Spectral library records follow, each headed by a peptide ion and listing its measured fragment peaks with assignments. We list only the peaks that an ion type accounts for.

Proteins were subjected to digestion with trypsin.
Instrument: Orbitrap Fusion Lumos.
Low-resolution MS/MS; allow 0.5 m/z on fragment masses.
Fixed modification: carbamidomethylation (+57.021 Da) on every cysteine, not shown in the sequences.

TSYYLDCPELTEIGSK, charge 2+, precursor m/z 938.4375
-----
129.1: 72 [y1-H2O]
136.1: 1000 [imm(Y)]
147.1: 35 [y1]
171.0: 55 [b2-H2O]
217.2: 29 [y2-NH3]
234.2: 63 [y2]
291.2: 149 [y3]
334.2: 362 [b3-H2O]
352.2: 200 [b3]
404.3: 136 [y4]
487.2: 101 [a4 or y9 2+]
533.2: 94 [y5]
634.3: 174 [y6]
747.3: 115 [y7]
858.4: 31 [y8-H2O]
876.5: 38 [y8]
955.5: 25 [y9-H2O]
973.4: 125 [y9]
-----
Estimated confidence: 99%

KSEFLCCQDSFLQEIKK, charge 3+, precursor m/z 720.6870
-----
120.1: 823 [imm(F)]
129.1: 1000 [y1-H2O]
147.1: 383 [y1]
173.1: 320 [b3 2+]
275.3: 580 [y2]
475.2: 153 [b4-NH3]
492.2: 341 [b4]
517.4: 195 [y4]
605.3: 491 [b5]
628.3: 255 [b10 2+ or y5-NH3]
645.3: 349 [y5]
758.4: 482 [y6]
765.3: 413 [b6]
905.3: 157 [y7]
908.9: 202 [y14 2+]
-----
Estimated confidence: 99%

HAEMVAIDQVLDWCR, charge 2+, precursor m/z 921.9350
-----
157.1: 34 [y1-H2O]
159.1: 68 [imm(W)]
175.2: 170 [y1]
181.1: 426 [a2]
209.1: 1000 [b2]
310.1: 46 [a3]
318.1: 150 [y2-NH3]
320.2: 555 [b3-H2O]
338.1: 418 [b3]
441.2: 131 [a4]
451.1: 39 [b4-H2O]
469.2: 325 [b4]
521.2: 878 [y3]
522.0: 67 [y3 M+1]
540.3: 120 [a5]
568.3: 247 [b5]
604.3: 55 [b11 2+]
621.3: 69 [b6-H2O]
636.2: 104 [y4]
639.3: 288 [b6]
749.3: 120 [y5]
752.5: 56 [b7]
848.2: 100 [y6]
867.4: 84 [b8]
868.2: 36 [b8 M+1]
913.0: 47 [p-H2O 2+]
959.4: 78 [y7-NH3]
976.5: 167 [y7]
1275.7: 36 [y10]
1634.7: 121 [y13]
-----
Estimated confidence: 99%